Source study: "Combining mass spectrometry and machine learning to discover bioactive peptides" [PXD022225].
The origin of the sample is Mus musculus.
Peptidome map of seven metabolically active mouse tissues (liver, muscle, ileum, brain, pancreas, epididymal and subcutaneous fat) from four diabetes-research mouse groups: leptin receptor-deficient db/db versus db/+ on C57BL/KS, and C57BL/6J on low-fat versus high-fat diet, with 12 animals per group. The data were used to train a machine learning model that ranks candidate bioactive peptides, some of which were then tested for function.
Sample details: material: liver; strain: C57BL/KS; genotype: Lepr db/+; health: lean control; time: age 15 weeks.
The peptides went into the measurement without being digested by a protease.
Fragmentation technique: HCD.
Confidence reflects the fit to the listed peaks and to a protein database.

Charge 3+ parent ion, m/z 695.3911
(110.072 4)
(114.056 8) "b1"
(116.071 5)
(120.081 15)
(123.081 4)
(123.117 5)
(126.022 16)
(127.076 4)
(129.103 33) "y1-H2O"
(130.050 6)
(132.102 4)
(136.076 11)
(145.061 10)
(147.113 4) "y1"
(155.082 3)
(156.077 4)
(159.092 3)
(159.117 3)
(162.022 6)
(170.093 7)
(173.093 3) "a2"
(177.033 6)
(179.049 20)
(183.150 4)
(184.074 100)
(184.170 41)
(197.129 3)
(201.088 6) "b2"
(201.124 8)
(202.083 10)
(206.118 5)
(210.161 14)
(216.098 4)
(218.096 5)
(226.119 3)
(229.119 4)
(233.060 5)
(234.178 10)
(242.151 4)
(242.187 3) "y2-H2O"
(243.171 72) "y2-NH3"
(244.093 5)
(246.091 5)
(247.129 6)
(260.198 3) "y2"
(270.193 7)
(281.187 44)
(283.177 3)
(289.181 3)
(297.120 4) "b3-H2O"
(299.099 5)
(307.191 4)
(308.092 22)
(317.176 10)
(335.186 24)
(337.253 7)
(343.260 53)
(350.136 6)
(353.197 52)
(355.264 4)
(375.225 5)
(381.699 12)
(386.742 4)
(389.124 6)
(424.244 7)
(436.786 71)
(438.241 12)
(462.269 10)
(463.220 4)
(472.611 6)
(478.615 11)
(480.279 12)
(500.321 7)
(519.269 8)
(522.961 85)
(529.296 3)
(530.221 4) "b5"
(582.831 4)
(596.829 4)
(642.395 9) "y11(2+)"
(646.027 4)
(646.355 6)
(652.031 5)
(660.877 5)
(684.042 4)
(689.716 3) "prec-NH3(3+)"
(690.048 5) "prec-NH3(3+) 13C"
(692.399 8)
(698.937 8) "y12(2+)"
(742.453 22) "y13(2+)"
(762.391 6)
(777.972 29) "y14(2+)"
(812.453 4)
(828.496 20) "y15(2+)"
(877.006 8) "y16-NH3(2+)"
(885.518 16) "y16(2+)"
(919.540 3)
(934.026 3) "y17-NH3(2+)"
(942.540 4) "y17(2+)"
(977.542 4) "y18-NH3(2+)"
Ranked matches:
- (ac)-ASNNTASIAQARKLVEQLK, confident
Calculated monoisotopic mass: 2083.1386 Da | Observed mass: 2083.151 Da